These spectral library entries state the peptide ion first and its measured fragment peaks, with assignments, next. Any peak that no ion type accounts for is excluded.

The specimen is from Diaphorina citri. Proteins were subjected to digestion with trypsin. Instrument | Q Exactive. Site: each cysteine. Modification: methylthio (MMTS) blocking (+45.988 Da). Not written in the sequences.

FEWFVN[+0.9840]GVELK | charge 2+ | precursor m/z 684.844
102.055	15	immonium E
120.081	100	immonium F
129.102	33	y1-H2O
130.087	6	y1-NH3
147.113	12	y1
159.091	67	immonium W
215.139	27	int(EL-CO)
243.134	14	int(EL)
249.123	43	a2
260.197	8	y2
277.118	29	b2
306.160	14	int(WF-CO)
334.153	10	int(WF)
371.231	9	y3-H2O
401.168	8	int(N[+0.9840]GVE)
463.197	12	b3
545.327	20	y5
660.357	38	y6
759.422	28	y7
906.495	25	y8
1092.572	13	y9
Confidence: very high, 99%

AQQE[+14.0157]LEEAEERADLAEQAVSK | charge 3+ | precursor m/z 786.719
183.076	62	b2-NH3
200.103	100	b2
234.145	64	y2
244.129	15	int(QE[+14.0157]-CO)
272.124	18	int(QE[+14.0157])
311.135	23	b3-NH3
328.160	46	b3
333.213	22	y3
404.251	19	y4
471.220	16	b4
658.845	14	y12++
758.881	16	y14++
759.379	20	y14++ M+1
823.404	21	y15++
823.905	27	y15++ M+1
845.473	20	y8
944.470	37	y17++
1016.002	42	y18++
1071.514	47	y19-NH3++
1080.025	36	y19++
1080.528	52	y19++ M+1
Confidence: high, 90%

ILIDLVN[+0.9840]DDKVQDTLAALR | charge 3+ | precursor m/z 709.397
175.119	17	y1
199.180	100	a2
201.123	19	int(ID-CO)
227.175	74	b2
229.118	36	int(ID)
244.129	11	int(DK)
288.202	9	y2
328.187	9	int(DLV)
342.202	62	int(LID)
359.241	13	y3
430.277	15	y4
441.272	10	int(IDLV)
455.285	26	b4
543.361	8	y5
557.831	14	y10++
615.348	9	y11++
644.410	32	y6
672.862	21	y12++
730.373	57	y13++
759.436	25	y7
779.905	27	y14++
780.411	40	y14++ M+1
836.442	22	y15++
870.467	12	y8-NH3
887.495	46	y8
893.962	24	y16++
894.468	37	y16++ M+1
950.509	27	y17++
951.002	44	y17++ M+1
986.564	36	y9
1114.658	10	y10
1229.689	8	y11
1459.750	25	y13
Confidence: very high, 99%

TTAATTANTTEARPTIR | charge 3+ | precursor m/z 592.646
143.081	6	int(AA)
145.097	12	int(TA-CO)
158.092	5	y1-NH3
173.092	16	int(TA)
175.107	44	a2
175.119	18	y1
185.092	68	b2-H2O
203.102	37	b2
256.129	47	b3-H2O
274.138	16	b3
327.166	8	b4-H2O
345.177	6	b4
357.225	14	y6++
486.304	19	y4
579.813	19	y10++
615.330	32	y11++
665.856	49	y12++
713.449	6	y6
716.381	61	y13++
742.898	5	y14-H2O++
751.897	66	y14++
778.417	8	y15-H2O++
787.419	100	y15++
825.458	7	y7-NH3
837.935	5	y16++
Confidence: very high, 99%